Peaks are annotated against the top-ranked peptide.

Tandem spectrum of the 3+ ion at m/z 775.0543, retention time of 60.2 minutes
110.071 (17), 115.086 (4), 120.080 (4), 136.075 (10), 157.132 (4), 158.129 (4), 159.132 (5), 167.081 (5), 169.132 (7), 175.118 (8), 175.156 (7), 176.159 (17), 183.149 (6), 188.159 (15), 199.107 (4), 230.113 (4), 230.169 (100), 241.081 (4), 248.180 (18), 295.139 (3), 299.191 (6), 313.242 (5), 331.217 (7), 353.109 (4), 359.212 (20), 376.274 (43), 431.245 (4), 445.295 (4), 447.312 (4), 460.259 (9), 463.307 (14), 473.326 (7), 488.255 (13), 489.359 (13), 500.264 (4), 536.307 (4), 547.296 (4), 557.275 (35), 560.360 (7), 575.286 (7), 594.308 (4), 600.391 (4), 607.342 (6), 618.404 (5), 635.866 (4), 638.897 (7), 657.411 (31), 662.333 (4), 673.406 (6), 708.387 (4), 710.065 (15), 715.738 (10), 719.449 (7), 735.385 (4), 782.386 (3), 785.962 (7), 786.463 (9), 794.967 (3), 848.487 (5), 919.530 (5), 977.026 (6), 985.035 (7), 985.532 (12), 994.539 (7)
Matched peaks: 230.169 cleaved tag; 376.274 y1; 557.275 b3-H3PO4; 359.212 b1; 488.255 b2; 489.359 y2; 786.463 y10-H3PO4^2+ isotope; 331.217 a1; 785.962 y10-H3PO4^2+; 719.449 y4; 638.897 y7^2+; 673.406 y8-H3PO4^2+; 618.404 y3; 919.530 y6; 848.487 y5; 600.391 y3-H2O; 782.386 b5-H3PO4
First choice: [+229.1629]-EES[+79.9663]PQS[+79.9663]K[+229.1629]AETELK[+229.1629], firm
Modifications: a TMT 6/10/11-plex tag on the N-terminus, phosphorylation on S3, phosphorylation on S6, a TMT 6/10/11-plex tag on K7 and a TMT 6/10/11-plex tag on K13
Chemical formula: C85[13C]12H164N19[15N]3O38P2
Calculated mass: 2322.1366 Da
Share of listed intensity explained: 46%
From protein: Protein 4.1 (EPB41, P11171)
Location: 186-198
Precursor neutral mass: 2322.141 Da

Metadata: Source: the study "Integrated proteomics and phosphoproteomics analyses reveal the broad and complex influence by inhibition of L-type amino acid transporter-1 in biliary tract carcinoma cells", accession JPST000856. Sample organism: Homo sapiens. The sample: strain: KKU-100; material: biliary tract cancer cells; extract: IMAC phosphopeptide enrichment. Digestion: trypsin. Instrument used: Q Exactive.